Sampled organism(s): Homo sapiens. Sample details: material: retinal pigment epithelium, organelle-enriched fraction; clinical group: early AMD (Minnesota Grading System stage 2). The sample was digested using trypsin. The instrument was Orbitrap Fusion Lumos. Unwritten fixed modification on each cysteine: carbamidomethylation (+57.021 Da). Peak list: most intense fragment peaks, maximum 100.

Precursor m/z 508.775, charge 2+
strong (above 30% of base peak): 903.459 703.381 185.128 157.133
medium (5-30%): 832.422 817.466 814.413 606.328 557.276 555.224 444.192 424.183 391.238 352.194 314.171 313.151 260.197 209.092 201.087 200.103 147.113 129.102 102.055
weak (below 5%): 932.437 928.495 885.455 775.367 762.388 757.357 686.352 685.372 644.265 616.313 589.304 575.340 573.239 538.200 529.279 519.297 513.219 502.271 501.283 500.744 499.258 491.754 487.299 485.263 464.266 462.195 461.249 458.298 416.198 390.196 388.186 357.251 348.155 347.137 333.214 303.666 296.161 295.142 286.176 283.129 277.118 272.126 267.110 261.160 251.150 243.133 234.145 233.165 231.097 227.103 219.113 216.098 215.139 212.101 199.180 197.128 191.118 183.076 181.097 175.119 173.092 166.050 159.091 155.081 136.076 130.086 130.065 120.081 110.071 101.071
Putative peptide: LAEPSQMLK
Probability: 99%
Other candidates: nothing close
Theoretical neutral mass: 1015.5372 Da | Cleavages seen: 8 of 8 | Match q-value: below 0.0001 | Protein: Catenin beta-1 (CTNNB1, P35222) | Protein positions: 125-133 | Observed mass: 1015.535 Da | Order taken from the database: none
What each peak is: y1 = 147.11, y2 = 260.20, y3 = 391.24, y4 = 519.30, y5 = 606.33, y5++ = 303.67, y6 = 703.38, y6++ = 352.19, y7 = 832.42, y8 = 903.46, b2 = 185.13, b3 = 314.17, b7 = 757.36, y1-H2O = 129.10, y1-NH3 = 130.09, y4-H2O = 501.28, y4-NH3 = 502.27, y5-NH3 = 589.30, y6-H2O = 685.37, y6-NH3 = 686.35, y7-H2O = 814.41, y8-H2O = 885.46, b3-H2O = 296.16, a2 = 157.13, a3 = 286.18, AE-CO internal = 173.09, AE-H2O internal = 183.08, AE internal = 201.09, EP-H2O internal = 209.09, SQ internal = 216.10, EP internal = 227.10, PSQ-H2O internal = 295.14, PSQ internal = 313.15, SQM internal = 347.14, PSQM internal = 444.19, PSQML internal = 557.28, Imm-Q = 101.07, Imm-E = 102.06